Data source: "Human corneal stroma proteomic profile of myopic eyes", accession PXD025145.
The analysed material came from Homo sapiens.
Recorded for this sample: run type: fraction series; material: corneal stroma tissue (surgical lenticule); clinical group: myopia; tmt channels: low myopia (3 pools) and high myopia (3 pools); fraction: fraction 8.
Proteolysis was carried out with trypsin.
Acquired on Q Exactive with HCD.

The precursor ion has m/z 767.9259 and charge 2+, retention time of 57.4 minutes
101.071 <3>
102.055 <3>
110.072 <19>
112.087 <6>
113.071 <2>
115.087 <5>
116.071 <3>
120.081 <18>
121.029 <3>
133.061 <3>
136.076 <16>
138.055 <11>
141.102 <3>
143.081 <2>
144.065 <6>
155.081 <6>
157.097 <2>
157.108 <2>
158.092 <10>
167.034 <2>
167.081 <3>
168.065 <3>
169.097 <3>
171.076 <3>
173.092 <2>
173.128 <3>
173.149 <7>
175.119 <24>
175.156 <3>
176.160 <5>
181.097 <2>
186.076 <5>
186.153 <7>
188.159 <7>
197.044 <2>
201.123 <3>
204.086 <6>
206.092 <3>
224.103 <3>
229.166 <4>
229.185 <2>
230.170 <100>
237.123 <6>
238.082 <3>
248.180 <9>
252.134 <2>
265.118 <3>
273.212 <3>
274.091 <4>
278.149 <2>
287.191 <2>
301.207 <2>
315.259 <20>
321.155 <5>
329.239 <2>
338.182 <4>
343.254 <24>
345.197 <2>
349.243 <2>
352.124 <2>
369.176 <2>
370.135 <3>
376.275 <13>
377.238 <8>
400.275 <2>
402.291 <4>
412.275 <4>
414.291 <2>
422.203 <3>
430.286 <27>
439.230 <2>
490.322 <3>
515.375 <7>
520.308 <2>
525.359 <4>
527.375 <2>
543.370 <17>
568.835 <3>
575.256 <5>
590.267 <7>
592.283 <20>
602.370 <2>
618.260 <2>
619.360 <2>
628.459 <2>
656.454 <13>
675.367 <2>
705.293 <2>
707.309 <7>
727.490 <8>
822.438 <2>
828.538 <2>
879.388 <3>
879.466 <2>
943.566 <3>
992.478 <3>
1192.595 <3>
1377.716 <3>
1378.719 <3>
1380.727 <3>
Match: (tmt)-LSIIATDH(ox)TYR, 90%
PTMs: a TMT 6/10/11-plex tag on the N-terminus and oxidation on H8
Molecular formula: C65[13C]4H112N17[15N]O21
Monoisotopic mass: 1533.8354 Da
Share of listed intensity explained: 63%
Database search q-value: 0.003
Protein: Collagen alpha-1(VI) chain (COL6A1, P12109)
Residues: 200-210
Species: Homo sapiens
Order not shown by the fragments: none
Explained peaks: 110.072 (Imm-H); 112.087 (Imm-R-17); 136.076 (Imm-Y); 155.081 (AT-18 internal); 157.108 (y1-18); 158.092 (y1-17); 173.092 (AT internal); 173.128 (SI-28 internal); 175.119 (y1); 201.123 (SI internal); 230.170 (intact tag); 237.123 (TY-28 internal); 265.118 (TY internal); 315.259 (a1); 321.155 (y2-17); 338.182 (y2); 343.254 (b1); 352.124 (TDH(ox)-18 internal); 370.135 (TDH(ox) internal); 402.291 (a2); 412.275 (b2-18); 422.203 (y3-17); 430.286 (b2); 439.230 (y3); 515.375 (a3); 525.359 (b3-18); 543.370 (b3); 575.256 (y4-17); 592.283 (y4); 628.459 (a4); 656.454 (b4); 707.309 (y5); 727.490 (b5); 828.538 (b6); 879.388 (y7); 943.566 (b7); 992.478 (y8); 1192.595 (y10)